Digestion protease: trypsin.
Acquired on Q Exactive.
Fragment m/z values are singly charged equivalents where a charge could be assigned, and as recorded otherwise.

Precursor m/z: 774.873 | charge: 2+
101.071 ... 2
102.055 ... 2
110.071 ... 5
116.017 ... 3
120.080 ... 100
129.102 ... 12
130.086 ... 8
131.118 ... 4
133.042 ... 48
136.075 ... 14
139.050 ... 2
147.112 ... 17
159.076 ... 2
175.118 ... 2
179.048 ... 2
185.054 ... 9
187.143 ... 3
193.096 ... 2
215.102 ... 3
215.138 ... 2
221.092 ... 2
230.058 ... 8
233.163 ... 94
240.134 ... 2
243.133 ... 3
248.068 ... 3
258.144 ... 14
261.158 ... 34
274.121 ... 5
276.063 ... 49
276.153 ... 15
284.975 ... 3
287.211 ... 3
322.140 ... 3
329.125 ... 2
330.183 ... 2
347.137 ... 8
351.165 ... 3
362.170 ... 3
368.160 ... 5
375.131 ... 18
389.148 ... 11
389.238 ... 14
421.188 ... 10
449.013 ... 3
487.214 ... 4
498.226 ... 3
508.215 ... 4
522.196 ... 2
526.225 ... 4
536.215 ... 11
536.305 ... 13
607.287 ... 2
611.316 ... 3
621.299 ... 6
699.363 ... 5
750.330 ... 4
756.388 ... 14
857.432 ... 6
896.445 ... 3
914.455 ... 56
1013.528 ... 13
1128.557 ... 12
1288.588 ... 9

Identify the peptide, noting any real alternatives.
FLC[Carbamidomethyl]DVGTGYFIEK (prob. 99%)

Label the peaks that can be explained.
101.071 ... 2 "?"
102.055 ... 2 "immonium E"
110.071 ... 5 "?"
116.017 ... 3 "?"
120.080 ... 100 "immonium F"
129.102 ... 12 "y1-H2O+"
130.086 ... 8 "y1-NH3+"
131.118 ... 4 "?"
133.042 ... 48 "immonium C(cam)"
136.075 ... 14 "immonium Y"
139.050 ... 2 "?"
147.112 ... 17 "y1+"
159.076 ... 2 "int GT"
175.118 ... 2 "?"
179.048 ... 2 "?"
185.054 ... 9 "?"
187.143 ... 3 "?"
193.096 ... 2 "int GY-CO"
215.102 ... 3 "int DV"
215.138 ... 2 "int IE-CO"
221.092 ... 2 "int GY"
230.058 ... 8 "?"
233.163 ... 94 "a2+"
240.134 ... 2 "?"
243.133 ... 3 "int IE"
248.068 ... 3 "int C[Carbamidomethyl]D-CO"
258.144 ... 14 "y2-H2O+"
261.158 ... 34 "b2+"
274.121 ... 5 "int LC[Carbamidomethyl]"
276.063 ... 49 "int C[Carbamidomethyl]D"
276.153 ... 15 "y2+"
284.975 ... 3 "?"
287.211 ... 3 "?"
322.140 ... 3 "int TGY"
329.125 ... 2 "?"
330.183 ... 2 "?"
347.137 ... 8 "?"
351.165 ... 3 "?"
362.170 ... 3 "?"
368.160 ... 5 "int GYF"
375.131 ... 18 "int C[Carbamidomethyl]DV"
389.148 ... 11 "int LC[Carbamidomethyl]D"
389.238 ... 14 "y3+"
421.188 ... 10 "b3+"
449.013 ... 3 "?"
487.214 ... 4 "?"
498.226 ... 3 "?"
508.215 ... 4 "?"
522.196 ... 2 "?"
526.225 ... 4 "?"
536.215 ... 11 "b4+"
536.305 ... 13 "y4+"
607.287 ... 2 "?"
611.316 ... 3 "?"
621.299 ... 6 "?"
699.363 ... 5 "y5+"
750.330 ... 4 "?"
756.388 ... 14 "y6+"
857.432 ... 6 "y7+"
896.445 ... 3 "y8-H2O+"
914.455 ... 56 "y8+"
1013.528 ... 13 "y9+"
1128.557 ... 12 "y10+"
1288.588 ... 9 "y11+"

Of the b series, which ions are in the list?
b2, b3 and b4.

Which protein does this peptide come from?
Gim5 protein (DASC09_055650, A0AAV5QUN5, Saccharomycopsis crataegensis), residues 84 to 96.

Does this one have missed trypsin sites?
Missed cleavages: none.

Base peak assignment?
m/z 120.080 = immonium F; the immonium ion of phenylalanine.